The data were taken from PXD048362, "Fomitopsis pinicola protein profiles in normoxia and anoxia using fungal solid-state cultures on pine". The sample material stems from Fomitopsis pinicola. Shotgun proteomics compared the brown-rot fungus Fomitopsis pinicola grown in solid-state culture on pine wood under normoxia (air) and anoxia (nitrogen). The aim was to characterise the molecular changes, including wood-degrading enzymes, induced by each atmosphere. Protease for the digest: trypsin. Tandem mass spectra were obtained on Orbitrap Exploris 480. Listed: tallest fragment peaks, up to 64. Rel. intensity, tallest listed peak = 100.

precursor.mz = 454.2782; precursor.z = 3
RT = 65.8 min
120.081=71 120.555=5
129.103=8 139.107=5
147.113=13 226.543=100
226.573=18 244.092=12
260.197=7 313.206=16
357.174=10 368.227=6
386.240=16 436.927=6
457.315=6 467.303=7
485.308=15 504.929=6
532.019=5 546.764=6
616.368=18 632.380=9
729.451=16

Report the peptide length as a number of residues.
12 residues.

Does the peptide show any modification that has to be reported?
No modification to report.

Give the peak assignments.
m/z 120.081: Imm-F
m/z 616.368: y5
m/z 386.240: b4
m/z 729.451: y6
m/z 485.308: b5
m/z 147.113: y1
m/z 244.092: int. DQ
m/z 357.174: int. LDQ
m/z 632.380: b6
m/z 129.103: y1-H2O
m/z 260.197: y2
m/z 368.227: b4-H2O
m/z 457.315: a5

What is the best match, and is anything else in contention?
KGTVVFLDQIIK (99%)

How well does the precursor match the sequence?
The m/z should be 454.2781 in theory, so the error is +0.1 ppm.

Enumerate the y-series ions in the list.
y1, y2, y5 and y6.

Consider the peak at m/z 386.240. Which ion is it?
Peak at m/z 386.240, assigned b4: the first 4 residues (KGTV), charge 1+.

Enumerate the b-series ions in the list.
b4, b5 and b6.